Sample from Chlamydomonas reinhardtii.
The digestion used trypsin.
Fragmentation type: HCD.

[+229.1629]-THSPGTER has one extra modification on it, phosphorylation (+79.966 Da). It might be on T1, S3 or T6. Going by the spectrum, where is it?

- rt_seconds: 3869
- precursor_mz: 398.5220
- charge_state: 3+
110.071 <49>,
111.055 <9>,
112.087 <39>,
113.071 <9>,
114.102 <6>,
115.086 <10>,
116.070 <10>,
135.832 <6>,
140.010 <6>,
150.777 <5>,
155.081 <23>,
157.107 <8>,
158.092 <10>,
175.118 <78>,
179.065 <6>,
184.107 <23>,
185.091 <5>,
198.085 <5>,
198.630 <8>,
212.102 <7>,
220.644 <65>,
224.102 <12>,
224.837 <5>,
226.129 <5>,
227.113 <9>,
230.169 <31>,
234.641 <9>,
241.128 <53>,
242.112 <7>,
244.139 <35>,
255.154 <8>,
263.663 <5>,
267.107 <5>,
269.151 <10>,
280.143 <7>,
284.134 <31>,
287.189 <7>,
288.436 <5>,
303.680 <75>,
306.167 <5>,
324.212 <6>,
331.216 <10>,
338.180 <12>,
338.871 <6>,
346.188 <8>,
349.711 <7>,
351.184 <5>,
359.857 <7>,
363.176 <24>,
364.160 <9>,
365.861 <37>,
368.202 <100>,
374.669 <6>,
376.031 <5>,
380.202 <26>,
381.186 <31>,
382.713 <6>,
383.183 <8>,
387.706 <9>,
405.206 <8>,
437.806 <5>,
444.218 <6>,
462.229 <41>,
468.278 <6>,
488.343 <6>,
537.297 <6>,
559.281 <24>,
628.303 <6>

Answer: S3 ([+229.1629]-THS[+79.9663]PGTER). With the modification on S3 there is a fit to b2^2 at 234.641, b1 at 331.216 and b2 at 468.278; with it on T1 there is not. For y3 at 405.206, y4 at 462.229 and y5 at 559.281, S3 gives a match and placement on T6 gives none.

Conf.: secure
Marked peaks: 110.071 imm. H, 112.087 imm. R-17, 157.107 y1-18, 158.092 y1-17, 175.118 y1, 230.169 tag ion, 234.641 b2^2, 269.151 b3-98^2, 280.143 y5^2, 331.216 b1, 346.188 b5-98^2, 365.861 precursor-98^3, 383.183 y7-98^2, 405.206 y3, 444.218 y4-18, 462.229 y4, 468.278 b2, 537.297 b3-98, 559.281 y5, 628.303 y6-98